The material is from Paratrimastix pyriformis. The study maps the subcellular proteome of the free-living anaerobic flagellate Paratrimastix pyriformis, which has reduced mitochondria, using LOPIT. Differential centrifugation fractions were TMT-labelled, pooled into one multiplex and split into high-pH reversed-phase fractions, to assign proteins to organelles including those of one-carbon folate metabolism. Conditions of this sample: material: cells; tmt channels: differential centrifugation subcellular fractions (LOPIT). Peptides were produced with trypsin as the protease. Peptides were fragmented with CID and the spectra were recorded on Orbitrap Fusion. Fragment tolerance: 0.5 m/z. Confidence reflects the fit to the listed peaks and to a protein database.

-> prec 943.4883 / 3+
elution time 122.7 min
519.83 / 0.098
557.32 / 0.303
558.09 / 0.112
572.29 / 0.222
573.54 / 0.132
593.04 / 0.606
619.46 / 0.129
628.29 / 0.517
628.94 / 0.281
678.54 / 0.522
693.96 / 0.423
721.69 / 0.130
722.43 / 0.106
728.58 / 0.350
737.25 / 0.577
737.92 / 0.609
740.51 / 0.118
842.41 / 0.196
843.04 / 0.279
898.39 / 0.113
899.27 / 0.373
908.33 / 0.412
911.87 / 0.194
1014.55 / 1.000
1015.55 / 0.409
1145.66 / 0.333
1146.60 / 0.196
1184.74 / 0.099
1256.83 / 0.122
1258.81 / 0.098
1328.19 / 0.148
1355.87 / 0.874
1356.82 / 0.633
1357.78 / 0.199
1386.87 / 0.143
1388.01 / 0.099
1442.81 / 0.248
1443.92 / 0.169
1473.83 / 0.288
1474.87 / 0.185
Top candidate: (tmt)-LQTPAGTSAGAAMSPIMPAQATEELR
Probability correct: 0.90
Other contenders: none found
Modifications: a TMT 6/10/11-plex tag on the N-terminus
Calculated monoisotopic mass: 2827.4411 Da
Share of listed intensity explained: 71%
Cleavages seen: 8 of 25
Measured neutral mass: 2827.443 Da
Peaks accounted for: 1014.55 (y9), 1145.66 (y10), 1258.81 (y11), 1355.87 (y12), 678.54 (y12 2+), 1442.81 (y13), 572.29 (b3), 740.51 (b5), 1184.74 (b11), 593.04 (b11 2+), 1386.87 (b13), 693.96 (b13 2+), 1473.83 (b14), 737.25 (b14 2+), 842.41 (b16 2+), 908.33 (b17 2+), 728.58 (b14-H2O 2+), 899.27 (b17-H2O 2+), 1015.55 (y9 iso1), 1146.60 (y10 iso1), 1356.82 (y12 iso1), 1388.01 (b13 iso1), 1443.92 (y13 iso1), 1474.87 (b14 iso1)